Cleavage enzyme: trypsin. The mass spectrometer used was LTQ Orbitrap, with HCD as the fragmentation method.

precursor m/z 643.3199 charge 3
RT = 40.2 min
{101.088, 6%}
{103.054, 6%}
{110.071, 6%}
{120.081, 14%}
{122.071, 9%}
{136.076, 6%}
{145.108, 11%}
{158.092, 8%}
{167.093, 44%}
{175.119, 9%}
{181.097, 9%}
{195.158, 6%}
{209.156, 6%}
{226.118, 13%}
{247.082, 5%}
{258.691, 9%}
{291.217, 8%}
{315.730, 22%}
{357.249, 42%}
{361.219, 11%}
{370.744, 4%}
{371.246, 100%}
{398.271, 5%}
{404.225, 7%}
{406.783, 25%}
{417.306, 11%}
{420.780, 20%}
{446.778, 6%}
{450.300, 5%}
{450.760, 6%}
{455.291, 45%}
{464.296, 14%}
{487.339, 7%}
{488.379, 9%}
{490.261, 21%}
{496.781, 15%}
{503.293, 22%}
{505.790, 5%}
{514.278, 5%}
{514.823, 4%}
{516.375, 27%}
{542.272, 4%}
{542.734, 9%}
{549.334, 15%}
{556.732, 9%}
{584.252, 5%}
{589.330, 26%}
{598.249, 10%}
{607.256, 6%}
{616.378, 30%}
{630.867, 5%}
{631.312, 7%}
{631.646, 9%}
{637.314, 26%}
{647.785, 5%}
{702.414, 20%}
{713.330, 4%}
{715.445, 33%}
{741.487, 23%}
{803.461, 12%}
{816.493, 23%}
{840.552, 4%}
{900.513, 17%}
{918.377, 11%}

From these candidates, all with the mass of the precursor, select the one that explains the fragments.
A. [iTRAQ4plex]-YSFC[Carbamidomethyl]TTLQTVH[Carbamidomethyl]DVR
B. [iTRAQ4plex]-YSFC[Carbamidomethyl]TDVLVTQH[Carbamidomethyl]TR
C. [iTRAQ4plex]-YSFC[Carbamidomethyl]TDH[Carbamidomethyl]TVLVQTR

C, sequence [iTRAQ4plex]-YSFC[Carbamidomethyl]TDH[Carbamidomethyl]TVLVQTR.

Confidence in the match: 90%
Assignments: y1 +R 175.119, y3 +QT 404.225, y4 +V 503.293, y5 +L 616.378, y6 +V 715.445, y7 +T 816.493, y8++ +H[Carbamidomethyl] 505.790, b3 +[iTRAQ4plex]-YSF 542.272, b6 +C[Carbamidomethyl]TD 918.377, b7++ +H[Carbamidomethyl] 556.732, b8++ +T 607.256, b10++ +VL 713.330, y1-NH3 158.092, y8-H2O++ 496.781, b8-H2O++ 598.249, b9-H2O++ 647.785, a3 514.278, p-H2O+++ 637.314, immonium H 110.071, immonium F 120.081, immonium Y 136.076, whole tag 145.108